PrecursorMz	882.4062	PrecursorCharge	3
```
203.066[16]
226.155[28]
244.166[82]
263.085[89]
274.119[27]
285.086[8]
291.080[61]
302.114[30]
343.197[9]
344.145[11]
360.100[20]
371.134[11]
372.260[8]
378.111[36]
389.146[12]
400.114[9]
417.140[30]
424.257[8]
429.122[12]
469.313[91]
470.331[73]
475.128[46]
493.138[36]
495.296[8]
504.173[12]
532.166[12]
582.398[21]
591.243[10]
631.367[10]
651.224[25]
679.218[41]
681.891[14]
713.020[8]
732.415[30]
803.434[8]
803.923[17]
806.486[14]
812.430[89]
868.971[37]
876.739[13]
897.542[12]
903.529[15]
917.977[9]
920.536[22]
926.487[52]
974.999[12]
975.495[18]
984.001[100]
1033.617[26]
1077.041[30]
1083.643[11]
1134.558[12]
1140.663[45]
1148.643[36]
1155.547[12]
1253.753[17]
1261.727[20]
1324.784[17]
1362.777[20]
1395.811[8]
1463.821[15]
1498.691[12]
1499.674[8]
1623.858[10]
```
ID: C[+39.9949]FSDWDDIC[+57.0215]TTLDLNSHLPKPK
Probability: 75%
Alternatives: none
Peak identities:
- 203.07: internal SD
- 226.16: y2-H2O
- 244.17: y2
- 263.09: a2
- 274.12: internal DW-CO
- 291.08: b2
- 302.11: internal DW
- 344.15: internal DDI
- 360.10: b3-H2O
- 371.13: internal SDW-H2O
- 372.26: y3
- 378.11: b3
- 389.15: internal SDW
- 417.14: internal DWD
- 469.31: y4
- 475.13: b4-H2O
- 493.14: b4
- 504.17: internal SDWD
- 532.17: internal DWDD
- 582.40: y5
- 631.37: y11++
- 651.22: a5
- 679.22: b5
- 681.89: y12++
- 732.42: y13++
- 803.92: y14-NH3++
- 806.49: y7
- 812.43: y14++
- 868.97: y15++
- 917.98: y16-NH3++
- 920.54: y8
- 926.49: y16++
- 975.00: y17-H2O++
- 975.50: y17-NH3++
- 984.00: y17++
- 1033.62: y9
- 1077.04: y18++
- 1134.56: y19++
- 1148.64: y10
- 1261.73: y11
- 1362.78: y12
- 1463.82: y13
- 1623.86: y14

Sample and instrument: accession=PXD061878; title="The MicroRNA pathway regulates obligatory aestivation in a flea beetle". The sample was prepared from Psylliodes chrysocephalus. Recorded for this sample: material: whole body, adult females (pool of 4). Proteolysis was carried out with trypsin. Mass spectrometer: Q Exactive. Fragmentation method: HCD.